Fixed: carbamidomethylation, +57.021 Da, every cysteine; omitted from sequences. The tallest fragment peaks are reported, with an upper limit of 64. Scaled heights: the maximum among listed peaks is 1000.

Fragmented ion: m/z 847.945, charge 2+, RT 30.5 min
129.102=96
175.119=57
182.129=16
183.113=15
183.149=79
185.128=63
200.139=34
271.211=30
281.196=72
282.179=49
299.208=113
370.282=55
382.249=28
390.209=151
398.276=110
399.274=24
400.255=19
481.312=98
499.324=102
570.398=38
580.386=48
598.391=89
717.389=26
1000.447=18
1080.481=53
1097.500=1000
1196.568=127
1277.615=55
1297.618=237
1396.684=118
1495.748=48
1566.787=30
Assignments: 175.119: y1 | 182.129: b2-H2O | 183.113: b2-NH3 | 200.139: b2 | 271.211: a3 | 281.196: b3-H2O | 282.179: b3-NH3 | 299.208: b3 | 370.282: a4 | 390.209: y3 | 398.276: b4 | 481.312: b5-H2O | 499.324: b5 | 570.398: a6 | 580.386: b6-H2O | 598.391: b6 | 1000.447: y8 | 1080.481: y9-NH3 | 1097.500: y9 | 1196.568: y10 | 1297.618: y11 | 1396.684: y12 | 1495.748: y13 | 1566.787: y14
Assignment: KAVVTVPAYFNDSQR (0.99)
Monoisotopic mass: 1693.8788 Da; Intensity explained: 87%; Bonds covered: 9 of 14; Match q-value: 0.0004; Order taken from the database: A8-D12, S13-Q14

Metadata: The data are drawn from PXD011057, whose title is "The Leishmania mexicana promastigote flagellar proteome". Taxonomy: Leishmania mexicana MHOM/GT/2001/U1103. The study defines the protein composition of the Leishmania mexicana promastigote flagellum. Promastigotes were deflagellated by calcium shock and mechanical shearing; isolated flagella and deflagellated cell bodies were each split into detergent-soluble and detergent-insoluble fractions, and the four fractions were compared by label-free spectral index quantitation (SINQ) to find proteins enriched in each. Conditions of this sample: run type: fraction series; time: promastigote stage; material: deflagellated cell bodies; extract: detergent-soluble (1% octylglucoside supernatant); fraction: gel slice 3. enzyme=trypsin. Spectra from Q Exactive.